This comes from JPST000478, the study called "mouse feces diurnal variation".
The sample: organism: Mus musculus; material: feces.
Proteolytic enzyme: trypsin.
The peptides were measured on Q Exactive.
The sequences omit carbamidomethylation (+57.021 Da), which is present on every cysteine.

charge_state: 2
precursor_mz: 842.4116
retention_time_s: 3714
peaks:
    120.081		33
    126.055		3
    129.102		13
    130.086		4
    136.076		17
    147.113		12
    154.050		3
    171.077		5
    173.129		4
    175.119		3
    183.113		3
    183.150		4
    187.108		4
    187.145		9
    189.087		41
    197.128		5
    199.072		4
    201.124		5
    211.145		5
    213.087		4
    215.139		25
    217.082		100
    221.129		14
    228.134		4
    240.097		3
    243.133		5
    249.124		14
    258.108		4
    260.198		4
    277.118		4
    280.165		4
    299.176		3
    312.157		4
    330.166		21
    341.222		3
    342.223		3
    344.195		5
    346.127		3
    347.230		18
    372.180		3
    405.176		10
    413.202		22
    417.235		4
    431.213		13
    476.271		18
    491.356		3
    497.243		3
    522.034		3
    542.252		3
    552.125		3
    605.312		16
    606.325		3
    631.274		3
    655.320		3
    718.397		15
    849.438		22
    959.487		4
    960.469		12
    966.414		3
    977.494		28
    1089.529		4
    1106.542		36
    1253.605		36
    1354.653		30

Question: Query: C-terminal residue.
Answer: Lysine, written K.

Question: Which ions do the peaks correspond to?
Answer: 147.113 y1 +K, 260.198 y2 +L, 347.230 y3 +S, 476.271 y4 +E, 605.312 y5 +E, 718.397 y6 +L, 849.438 y7 +M, 977.494 y8 +Q, 1106.542 y9 +E, 1253.605 y10 +F, 1354.653 y11 +T, 217.082 b2 +SE, 330.166 b3 +L, 431.213 b4 +T, 966.414 b8, 129.102 y1-18, 130.086 y1-17, 959.487 y8-18, 960.469 y8-17, 199.072 b2-18, 312.157 b3-18, 413.202 b4-18, 189.087 a2, 173.129 int SL-28, 183.113 int SL-18, 187.145 int LT-28, 197.128 int LT-18, 201.124 int SL, 215.139 int LT, 221.129 int TF-28, 240.097 int EQ-18, 243.133 int EL, 249.124 int TF, 258.108 int EQ, 277.118 int FE, 405.176 int FEQ, 120.081 Imm-F

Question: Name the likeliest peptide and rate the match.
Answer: SELTFEQMLEESLK
How sure: 99%
Alternatives: nothing close

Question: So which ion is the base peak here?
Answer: The ion b2 gives the peak at m/z 217.082; it corresponds to the first 2 residues (SE), charge 1+.

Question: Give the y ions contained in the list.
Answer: y1, y2, y3, y4, y5, y6, y7, y8, y9, y10 and y11.

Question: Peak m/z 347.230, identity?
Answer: m/z 347.230 is assigned as y3, that is, the last 3 residues (SLK), charge 1+.

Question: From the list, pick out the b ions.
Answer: b2, b3, b4 and b8.